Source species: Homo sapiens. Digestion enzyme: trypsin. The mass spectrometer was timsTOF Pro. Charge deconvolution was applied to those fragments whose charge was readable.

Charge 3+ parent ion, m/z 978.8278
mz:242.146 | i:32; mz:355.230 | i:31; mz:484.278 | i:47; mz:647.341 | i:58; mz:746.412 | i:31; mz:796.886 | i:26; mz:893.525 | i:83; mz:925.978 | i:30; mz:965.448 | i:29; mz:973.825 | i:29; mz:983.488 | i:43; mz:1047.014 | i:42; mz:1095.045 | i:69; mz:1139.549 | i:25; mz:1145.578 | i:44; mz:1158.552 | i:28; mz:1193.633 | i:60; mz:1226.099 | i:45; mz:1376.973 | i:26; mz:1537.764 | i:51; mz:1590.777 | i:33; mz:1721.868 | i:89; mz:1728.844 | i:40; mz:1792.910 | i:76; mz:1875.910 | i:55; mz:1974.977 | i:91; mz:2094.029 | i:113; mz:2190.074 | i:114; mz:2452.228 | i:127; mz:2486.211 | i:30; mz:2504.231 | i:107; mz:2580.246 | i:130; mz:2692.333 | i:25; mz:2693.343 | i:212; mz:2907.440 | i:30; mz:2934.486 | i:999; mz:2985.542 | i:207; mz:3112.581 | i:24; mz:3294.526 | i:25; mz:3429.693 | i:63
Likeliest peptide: LQLEYVDVVFANRPDSNTPMEEIVR (0.90)
Theoretical neutral mass: 2933.4593 Da; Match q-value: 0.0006; Protein: Voltage-gated potassium channel subunit beta-1 (KCNAB1, Q14722); Location: 199-223; Taxon: Homo sapiens; Measured neutral mass: 2933.462 Da; Residues whose order the peaks leave open: L1-Q2, D7-V8, A11-M20, E21-R25
Fragment matches: {"1728.844": "y15", "1875.910": "y16", "1974.977": "y17", "1095.045": "y19++", "1226.099": "y21++", "2580.246": "y22", "2693.343": "y23", "242.146": "b2", "355.230": "b3", "484.278": "b4", "647.341": "b5", "746.412": "b6", "1145.578": "b20++", "1158.552": "y10-NH3", "2934.486": "prec"}